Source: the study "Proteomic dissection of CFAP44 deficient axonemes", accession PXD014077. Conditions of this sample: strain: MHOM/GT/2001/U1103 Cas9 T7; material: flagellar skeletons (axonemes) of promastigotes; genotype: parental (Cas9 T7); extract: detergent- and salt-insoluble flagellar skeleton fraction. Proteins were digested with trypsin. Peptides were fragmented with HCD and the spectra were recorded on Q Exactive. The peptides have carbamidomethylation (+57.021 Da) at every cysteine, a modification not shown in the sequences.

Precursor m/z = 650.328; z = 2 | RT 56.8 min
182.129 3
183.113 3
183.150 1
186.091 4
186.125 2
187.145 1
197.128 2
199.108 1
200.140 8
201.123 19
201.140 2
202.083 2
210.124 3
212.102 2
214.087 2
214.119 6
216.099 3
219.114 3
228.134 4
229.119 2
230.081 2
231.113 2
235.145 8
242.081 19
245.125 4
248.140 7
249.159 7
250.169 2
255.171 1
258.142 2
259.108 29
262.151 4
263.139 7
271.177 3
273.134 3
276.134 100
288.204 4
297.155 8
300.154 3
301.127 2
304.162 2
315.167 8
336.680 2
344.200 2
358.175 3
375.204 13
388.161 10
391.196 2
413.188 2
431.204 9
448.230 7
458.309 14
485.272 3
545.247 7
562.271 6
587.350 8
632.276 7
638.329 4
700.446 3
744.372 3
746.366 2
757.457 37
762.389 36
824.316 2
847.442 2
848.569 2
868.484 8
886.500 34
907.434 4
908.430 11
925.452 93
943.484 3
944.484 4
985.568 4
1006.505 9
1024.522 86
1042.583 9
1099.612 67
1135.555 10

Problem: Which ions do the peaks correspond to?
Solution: 262.151 = y2+ | 448.230 = y3+ | 562.271 = y4+ | 762.389 = y6+ | 925.452 = y7+ | 1024.522 = y8+ | 276.134 = b2+ | 375.204 = b3+ | 245.125 = y2-NH3+ | 431.204 = y3-NH3+ | 545.247 = y4-NH3+ | 632.276 = y5-NH3+ | 744.372 = y6-H2O+ | 907.434 = y7-H2O+ | 908.430 = y7-NH3+ | 1006.505 = y8-H2O+ | 1135.555 = y9-NH3+ | 259.108 = b2-NH3+ | 358.175 = b3-NH3+ | 248.140 = a2+ | 183.113 = internal LS-H2O | 200.140 = internal QV-CO | 201.123 = internal LS | 202.083 = internal SN | 228.134 = internal QV | 235.145 = internal VY-CO | 263.139 = internal VY | 273.134 = internal NW-CO | 297.155 = internal LSN-H2O | 301.127 = internal NW | 315.167 = internal LSN | 388.161 = internal SNW | 391.196 = internal QVY

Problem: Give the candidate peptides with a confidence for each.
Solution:
1) FQVYLSNWSR (0.99)

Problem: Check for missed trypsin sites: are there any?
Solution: Missed cleavages: none.

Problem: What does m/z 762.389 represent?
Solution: m/z 762.389 is identified as y6+, representing the last 6 residues (LSNWSR), charge 1+.

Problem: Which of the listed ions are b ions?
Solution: b2 and b3.